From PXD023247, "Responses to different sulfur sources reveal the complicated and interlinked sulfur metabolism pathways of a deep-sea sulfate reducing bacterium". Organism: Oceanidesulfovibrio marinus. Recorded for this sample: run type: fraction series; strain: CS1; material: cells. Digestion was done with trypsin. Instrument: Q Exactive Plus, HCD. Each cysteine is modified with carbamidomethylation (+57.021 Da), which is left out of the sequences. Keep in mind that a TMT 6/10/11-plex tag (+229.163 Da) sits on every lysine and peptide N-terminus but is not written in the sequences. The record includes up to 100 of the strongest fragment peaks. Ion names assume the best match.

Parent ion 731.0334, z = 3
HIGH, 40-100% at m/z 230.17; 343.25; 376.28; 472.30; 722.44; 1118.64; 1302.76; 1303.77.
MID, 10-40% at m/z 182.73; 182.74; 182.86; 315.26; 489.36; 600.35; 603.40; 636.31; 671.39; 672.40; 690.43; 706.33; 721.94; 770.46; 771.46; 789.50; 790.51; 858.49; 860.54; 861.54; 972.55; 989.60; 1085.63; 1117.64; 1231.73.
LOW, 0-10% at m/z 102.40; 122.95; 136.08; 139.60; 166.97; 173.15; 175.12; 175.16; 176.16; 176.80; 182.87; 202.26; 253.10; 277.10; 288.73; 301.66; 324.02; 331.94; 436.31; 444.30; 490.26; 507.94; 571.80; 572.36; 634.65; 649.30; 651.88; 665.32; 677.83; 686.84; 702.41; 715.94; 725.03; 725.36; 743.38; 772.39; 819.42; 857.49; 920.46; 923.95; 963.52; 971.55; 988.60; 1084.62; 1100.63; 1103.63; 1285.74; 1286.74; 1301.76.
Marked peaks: 230.17 tag ion, 706.33 y8, 636.31 b8^2, 686.84 b9^2, 920.46 y10, 175.12 y1, 819.42 y9, 136.08 immonium Y, 725.36 prec-18^3 13C, 743.38 b10^2, 923.95 y17^2, 490.26 b6^2, 571.80 b7^2, 649.30 y7, 677.83 b9-18^2, 725.03 prec-18^3
Leading candidate: DRPFAYYETLGGGMGATR [very likely, 90%]
Modifications: only the fixed ones
Precursor error: +2.4 ppm
Matched intensity: 15%
Bonds covered: 8 of 17
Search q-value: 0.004
Precursor neutral mass: 2190.078 Da
Residues the ladder does not order: R2-Y6, G12-T17
Likely co-fragmented peptide: IEQAVSNLK (2+), giving 376.28 y1, 472.30 b2, 489.36 y2, 600.35 b3, 603.40 y3, 671.39 b4, 690.43 y4, 770.46 b5, 789.50 y5, 857.49 b6, 860.54 y6, 988.60 y7, 1084.62 b8, 1117.64 y8